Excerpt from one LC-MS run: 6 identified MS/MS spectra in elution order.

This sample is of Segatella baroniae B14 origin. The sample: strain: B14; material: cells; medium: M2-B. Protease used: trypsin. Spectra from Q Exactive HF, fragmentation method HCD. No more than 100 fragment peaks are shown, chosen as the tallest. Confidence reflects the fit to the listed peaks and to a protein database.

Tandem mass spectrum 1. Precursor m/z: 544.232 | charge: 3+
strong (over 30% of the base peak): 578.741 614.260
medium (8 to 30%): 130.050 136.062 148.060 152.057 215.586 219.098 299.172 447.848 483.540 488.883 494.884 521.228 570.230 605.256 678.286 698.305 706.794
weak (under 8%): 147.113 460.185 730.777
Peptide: RFEHQDNNDAQGAE (probable)
Modified residues: none
From protein: Polyribonucleotide nucleotidyltransferase (pnp, D8DXI4)
Neutral mass: 1629.674 Da
Peaks accounted for:
* 130.050 = y1-H2O
* 148.060 = y1
* 219.098 = y2
* 521.228 = b8²⁺
* 570.230 = b9-NH3²⁺
* 578.741 = b9²⁺
* 605.256 = b10-H2O²⁺
* 614.260 = b10²⁺
* 678.286 = b11²⁺
* 706.794 = b12²⁺

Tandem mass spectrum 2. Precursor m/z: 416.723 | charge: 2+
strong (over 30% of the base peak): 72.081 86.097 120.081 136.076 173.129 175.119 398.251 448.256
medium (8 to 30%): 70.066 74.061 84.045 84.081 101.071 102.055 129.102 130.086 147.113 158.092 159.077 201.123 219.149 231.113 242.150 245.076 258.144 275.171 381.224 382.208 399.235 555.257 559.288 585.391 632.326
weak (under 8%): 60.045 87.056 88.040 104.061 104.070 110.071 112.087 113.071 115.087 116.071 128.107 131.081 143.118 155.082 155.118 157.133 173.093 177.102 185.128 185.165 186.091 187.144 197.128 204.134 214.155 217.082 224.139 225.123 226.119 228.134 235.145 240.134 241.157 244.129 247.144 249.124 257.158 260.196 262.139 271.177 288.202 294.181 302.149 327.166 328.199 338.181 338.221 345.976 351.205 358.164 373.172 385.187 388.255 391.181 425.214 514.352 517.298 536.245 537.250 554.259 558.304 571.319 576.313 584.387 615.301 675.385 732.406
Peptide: SIDELQK (secure)
Modified residues: none
From protein: Probable periplasmic serine endoprotease DegP-like (htrA, D8DWJ3)
Neutral mass: 831.431 Da
Peaks accounted for:
* 60.045 = a1
* 84.045 = immonium E-H2O
* 84.081 = immonium K-NH3
* 86.097 = immonium L/I
* 88.040 = immonium D
* 101.071 = immonium Q
* 102.055 = immonium E
* 129.102 = y1-H2O
* 130.086 = y1-NH3
* 147.113 = y1
* 173.129 = a2
* 201.123 = b2
* 258.144 = y2-NH3
* 275.171 = y2
* 358.164 = int(IDE)
* 388.255 = y3
* 517.298 = y4
* 615.301 = y5-NH3
* 632.326 = y5
Probable co-eluting peptide: TGVQPGFK [z=2] - b2 159.077, y2 294.181, y3 351.205, y4 448.256, y5 576.313, y6 675.385, y7 732.406

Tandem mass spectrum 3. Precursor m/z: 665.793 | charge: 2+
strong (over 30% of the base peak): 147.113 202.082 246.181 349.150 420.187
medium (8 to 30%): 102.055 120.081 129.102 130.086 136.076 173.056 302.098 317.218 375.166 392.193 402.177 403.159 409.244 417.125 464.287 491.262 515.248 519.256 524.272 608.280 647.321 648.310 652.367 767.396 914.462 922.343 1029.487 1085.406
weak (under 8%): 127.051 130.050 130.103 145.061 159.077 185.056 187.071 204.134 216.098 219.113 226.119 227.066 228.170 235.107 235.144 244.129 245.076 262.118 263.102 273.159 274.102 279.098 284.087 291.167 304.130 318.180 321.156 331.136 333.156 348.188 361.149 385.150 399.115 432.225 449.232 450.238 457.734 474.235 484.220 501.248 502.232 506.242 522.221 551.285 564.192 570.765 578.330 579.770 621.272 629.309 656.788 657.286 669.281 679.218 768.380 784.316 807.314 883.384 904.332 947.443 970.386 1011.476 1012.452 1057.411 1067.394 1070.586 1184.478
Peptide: DGEDFDKDYVK (secure)
Modified residues: none
From protein: Peptidase, M16 family (PBR_0432, D8DUF2)
Neutral mass: 1329.571 Da
Peaks accounted for:
* 102.055 = immonium E
* 120.081 = immonium F
* 129.102 = y1-H2O
* 130.086 = y1-NH3
* 136.076 = immonium Y
* 145.061 = a2
* 147.113 = y1
* 159.077 = int(GE-CO)
* 173.056 = b2
* 187.071 = int(GE)
* 227.066 = int(ED-H2O)
* 228.170 = y2-H2O
* 235.107 = int(DF-CO)
* 244.129 = int(DK)
* 245.076 = int(ED)
* 246.181 = y2
* 263.102 = int(DF)
* 274.102 = a3
* 279.098 = int(DY)
* 284.087 = b3-H2O
* 302.098 = b3
* 399.115 = b4-H2O
* 409.244 = y3
* 417.125 = b4
* 457.734 = y7²⁺
* 506.242 = y8-H2O²⁺
* 515.248 = y8²⁺
* 522.221 = int(DKDY)
* 524.272 = y4
* 564.192 = b5
* 570.765 = y9-H2O²⁺
* 579.770 = y9²⁺
* 608.280 = y10²⁺
* 652.367 = y5
* 656.788 = precursor-H2O²⁺
* 657.286 = precursor-NH3²⁺
* 679.218 = b6
* 767.396 = y6
* 807.314 = b7
* 904.332 = b8-H2O
* 914.462 = y7
* 922.343 = b8
* 1011.476 = y8-H2O
* 1029.487 = y8
* 1057.411 = a9
* 1067.394 = b9-H2O
* 1085.406 = b9
* 1184.478 = b10

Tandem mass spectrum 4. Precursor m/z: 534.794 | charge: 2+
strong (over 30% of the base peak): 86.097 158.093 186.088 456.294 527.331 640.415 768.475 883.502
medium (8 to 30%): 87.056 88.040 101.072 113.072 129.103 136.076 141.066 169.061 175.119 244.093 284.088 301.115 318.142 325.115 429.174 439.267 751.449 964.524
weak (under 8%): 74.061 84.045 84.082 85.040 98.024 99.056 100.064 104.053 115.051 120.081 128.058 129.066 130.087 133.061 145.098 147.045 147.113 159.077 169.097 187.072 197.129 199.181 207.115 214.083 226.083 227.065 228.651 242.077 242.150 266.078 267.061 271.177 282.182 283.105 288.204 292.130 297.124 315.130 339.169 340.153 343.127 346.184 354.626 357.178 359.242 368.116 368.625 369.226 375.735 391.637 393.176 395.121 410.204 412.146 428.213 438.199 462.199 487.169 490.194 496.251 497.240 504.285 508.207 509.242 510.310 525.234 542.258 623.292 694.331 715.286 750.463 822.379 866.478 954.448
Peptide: NADQLAPALR (secure)
Modified residues: none
From protein: D-alanine--D-alanine ligase (ddl, D8DU60)
Neutral mass: 1067.573 Da
Peaks accounted for:
* 84.045 = immonium Q-NH3
* 86.097 = immonium L/I
* 87.056 = a1
* 88.040 = immonium D
* 101.072 = immonium Q
* 158.093 = a2
* 159.077 = int(AD-CO)
* 169.061 = b2-NH3
* 169.097 = int(AP)
* 175.119 = y1
* 186.088 = b2
* 187.072 = int(AD)
* 242.150 = int(QL)
* 244.093 = int(DQ)
* 271.177 = y2-NH3
* 282.182 = int(LAP)
* 283.105 = b3-H2O
* 284.088 = b3-NH3
* 288.204 = y2
* 301.115 = b3
* 315.130 = int(ADQ)
* 357.178 = int(DQL)
* 359.242 = y3
* 412.146 = b4-NH3
* 428.213 = int(ADQL)
* 429.174 = b4
* 439.267 = y4-NH3
* 456.294 = y4
* 510.310 = y5-NH3
* 525.234 = b5-NH3
* 527.331 = y5
* 542.258 = b5
* 640.415 = y6
* 751.449 = y7-NH3
* 768.475 = y7
* 866.478 = y8-NH3
* 883.502 = y8

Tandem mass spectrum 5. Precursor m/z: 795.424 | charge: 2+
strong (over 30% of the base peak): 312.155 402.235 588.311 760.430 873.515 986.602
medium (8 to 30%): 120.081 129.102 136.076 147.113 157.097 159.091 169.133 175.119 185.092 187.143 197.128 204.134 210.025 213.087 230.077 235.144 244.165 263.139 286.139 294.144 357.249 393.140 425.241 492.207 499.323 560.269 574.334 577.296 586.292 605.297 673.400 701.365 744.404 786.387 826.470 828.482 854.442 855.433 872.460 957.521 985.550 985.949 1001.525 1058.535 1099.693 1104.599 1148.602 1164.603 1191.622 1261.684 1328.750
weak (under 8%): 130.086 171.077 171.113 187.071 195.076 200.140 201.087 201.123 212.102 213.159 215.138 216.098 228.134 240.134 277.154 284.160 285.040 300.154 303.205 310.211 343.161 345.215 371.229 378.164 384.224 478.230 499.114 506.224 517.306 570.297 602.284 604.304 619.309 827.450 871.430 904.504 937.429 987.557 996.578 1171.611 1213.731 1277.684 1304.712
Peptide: VGELSFEGLELATPK (probable)
Modified residues: none
From protein: Large ribosomal subunit protein bL25 (rplY, D8DUQ5)
Neutral mass: 1588.833 Da
Peaks accounted for:
* 120.081 = immonium F
* 129.102 = a2
* 130.086 = y1-NH3
* 147.113 = y1
* 157.097 = b2
* 244.165 = y2
* 286.139 = b3
* 345.215 = y3
* 828.482 = y8
* 957.521 = y9
* 1104.599 = y10
* 1191.622 = y11
* 1304.712 = y12
Probable co-eluting peptide: VYDNILLSVGTAGIR [z=2] - y1 175.119, b2 263.139, b3 378.164, b4 492.207, y5 517.306, y6 574.334, b5 605.297, y7 673.400, y8 760.430, y9 873.515, y10 986.602, y12 1213.731, y13 1328.750

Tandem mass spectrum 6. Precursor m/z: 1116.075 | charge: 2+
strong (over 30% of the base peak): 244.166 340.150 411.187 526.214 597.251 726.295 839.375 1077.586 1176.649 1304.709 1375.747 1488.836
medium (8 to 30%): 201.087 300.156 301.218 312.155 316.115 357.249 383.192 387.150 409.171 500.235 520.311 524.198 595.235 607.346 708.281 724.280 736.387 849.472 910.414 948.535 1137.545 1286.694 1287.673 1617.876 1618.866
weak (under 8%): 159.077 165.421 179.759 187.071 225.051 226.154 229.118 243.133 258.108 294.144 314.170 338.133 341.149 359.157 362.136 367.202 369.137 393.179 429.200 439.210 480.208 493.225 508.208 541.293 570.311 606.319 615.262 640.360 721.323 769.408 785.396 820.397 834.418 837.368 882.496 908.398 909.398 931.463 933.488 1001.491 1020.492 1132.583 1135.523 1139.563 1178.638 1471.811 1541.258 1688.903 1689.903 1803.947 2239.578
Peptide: QDLADAELAQVEVLESYLPK (secure)
Modified residues: none
From protein: YqeY family protein (PBR_2748, D8DZ35)
Neutral mass: 2230.135 Da
Peaks accounted for:
* 159.077 = int(AD-CO)
* 187.071 = int(AD)
* 201.087 = int(AE)
* 226.154 = y2-H2O
* 229.118 = int(DL)
* 243.133 = int(EL)
* 244.166 = y2
* 258.108 = int(ADA)
* 300.156 = int(DLA)
* 314.170 = int(AEL)
* 316.115 = int(DAE)
* 340.150 = b3-NH3
* 357.249 = y3
* 387.150 = int(ADAE)
* 411.187 = b4-NH3
* 429.200 = int(DAEL)
* 520.311 = y4
* 526.214 = b5-NH3
* 597.251 = b6-NH3
* 607.346 = y5
* 726.295 = b7-NH3
* 736.387 = y6
* 839.375 = b8-NH3
* 849.472 = y7
* 910.414 = b9-NH3
* 948.535 = y8
* 1077.586 = y9
* 1137.545 = b11-NH3
* 1176.649 = y10
* 1286.694 = y11-H2O
* 1287.673 = y11-NH3
* 1304.709 = y11
* 1375.747 = y12
* 1471.811 = y13-NH3
* 1488.836 = y13
* 1617.876 = y14
* 1618.866 = y14+i
* 1688.903 = y15
* 1689.903 = y15+i
* 1803.947 = y16